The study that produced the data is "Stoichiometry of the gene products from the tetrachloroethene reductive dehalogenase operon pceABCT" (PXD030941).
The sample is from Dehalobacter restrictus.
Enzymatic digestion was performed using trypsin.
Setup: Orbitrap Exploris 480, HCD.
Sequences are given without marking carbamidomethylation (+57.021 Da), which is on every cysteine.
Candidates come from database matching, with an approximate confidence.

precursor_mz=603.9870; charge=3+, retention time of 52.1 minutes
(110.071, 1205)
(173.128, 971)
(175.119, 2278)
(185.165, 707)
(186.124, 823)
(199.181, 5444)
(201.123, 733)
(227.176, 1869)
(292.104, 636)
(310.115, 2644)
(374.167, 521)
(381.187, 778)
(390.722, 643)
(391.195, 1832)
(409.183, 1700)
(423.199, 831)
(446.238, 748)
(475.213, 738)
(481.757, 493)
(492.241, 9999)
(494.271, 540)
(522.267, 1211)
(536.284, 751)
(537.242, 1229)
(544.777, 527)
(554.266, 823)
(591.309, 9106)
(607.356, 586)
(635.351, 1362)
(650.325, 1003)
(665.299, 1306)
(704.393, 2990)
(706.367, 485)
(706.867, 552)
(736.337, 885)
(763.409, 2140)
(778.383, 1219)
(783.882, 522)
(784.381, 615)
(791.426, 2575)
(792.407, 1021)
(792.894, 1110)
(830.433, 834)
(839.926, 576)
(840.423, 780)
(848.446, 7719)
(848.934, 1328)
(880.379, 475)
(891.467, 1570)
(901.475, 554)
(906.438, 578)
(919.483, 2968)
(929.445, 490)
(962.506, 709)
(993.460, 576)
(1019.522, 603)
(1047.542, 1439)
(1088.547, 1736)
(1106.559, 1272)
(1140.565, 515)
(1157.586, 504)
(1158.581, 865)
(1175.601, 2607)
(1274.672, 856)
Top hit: ILGDHVQQAGSLVTSER
Probability: 0.99
Chemical formula: C76H128N24O27
Monoisotopic mass: 1808.9381 Da
Protein match: Alanine--tRNA ligase (alaS, A0A857DI90)
Position in protein: 575-591
Organism: Dehalobacter restrictus
Order taken from the database: G3-D4, S15-E16
Fragment annotation: 492.24 y_4, 591.31 y_5, 848.45 y_8, 199.18 a_2, 704.39 y_6, 919.48 y_9, 310.12 int. GDH, 1175.60 y_11, 791.43 y_7, 175.12 y_1, 763.41 b_7, 227.18 b_2, 391.20 y_3, 1088.55 b_11-H2O, 409.18 int. GDHV, 891.47 b_8, 1047.54 y_10, 635.35 b_6, 848.93 y_16 2+, 1106.56 b_11, 110.07 imm H, 173.13 int. SL-CO, 1158.58 y_11-NH3, 1274.67 y_12, 830.43 y_8-H2O, 423.20 int. LGDH, 840.42 y_16-NH3 2+, 536.28 b_5, 446.24 b_8 2+, 475.21 y_4-NH3, 201.12 int. SL, 962.51 b_9, 784.38 y_15-NH3 2+ M+1, 1019.52 b_10, 607.36 a_6, 839.93 y_16-H2O 2+, 901.48 y_9-H2O, 706.87 y_13 2+ M+1, 544.78 b_11-H2O 2+, 783.88 y_15-NH3 2+, 374.17 y_3-NH3, 1157.59 y_11-H2O, 481.76 b_9 2+, 706.37 y_13 2+